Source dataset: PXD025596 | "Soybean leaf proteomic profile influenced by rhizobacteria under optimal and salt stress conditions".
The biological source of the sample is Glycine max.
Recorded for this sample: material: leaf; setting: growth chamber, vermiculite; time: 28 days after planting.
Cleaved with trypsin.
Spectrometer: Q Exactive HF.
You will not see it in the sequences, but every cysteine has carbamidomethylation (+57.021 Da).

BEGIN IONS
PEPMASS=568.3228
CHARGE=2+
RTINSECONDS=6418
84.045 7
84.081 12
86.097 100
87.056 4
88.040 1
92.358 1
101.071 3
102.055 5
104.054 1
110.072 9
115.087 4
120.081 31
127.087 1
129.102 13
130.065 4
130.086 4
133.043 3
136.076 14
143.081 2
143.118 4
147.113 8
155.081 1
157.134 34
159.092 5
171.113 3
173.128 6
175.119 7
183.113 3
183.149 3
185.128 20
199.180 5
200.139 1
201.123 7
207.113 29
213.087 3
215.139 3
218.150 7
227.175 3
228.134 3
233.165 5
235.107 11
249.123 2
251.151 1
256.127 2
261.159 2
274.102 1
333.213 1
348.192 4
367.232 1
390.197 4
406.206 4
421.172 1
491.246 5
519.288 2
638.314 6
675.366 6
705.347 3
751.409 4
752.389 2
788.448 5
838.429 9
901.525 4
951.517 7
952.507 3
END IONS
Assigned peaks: 86.10 immonium L/I; 157.13 a_2+; 120.08 immonium F; 185.13 b_2+; 129.10 y_1-H2O+; 84.08 immonium K-NH3; 838.43 y_8+; 147.11 y_1+; 201.12 y_2-NH3+; 218.15 y_2+; 951.52 y_9+; 638.31 y_6+; 491.25 y_5+; 199.18 int. IL-CO; 233.17 int. LF-CO; 130.09 y_1-NH3+; 348.19 int. SLF; 390.20 y_4+; 227.18 int. IL; 249.12 int. FT; 261.16 int. LF; 200.14 y_2-H2O+; 88.04 immonium D; 367.23 b_4-H2O+; 421.17 int. FTGD; 274.10 int. TGD
Assignment: AILSLFTGDAK
Probability correct: 99%
Modified residues: none
Formula: C52H86N12O16
Precursor mass error: +2.3 ppm
Bond coverage: 7 of 10
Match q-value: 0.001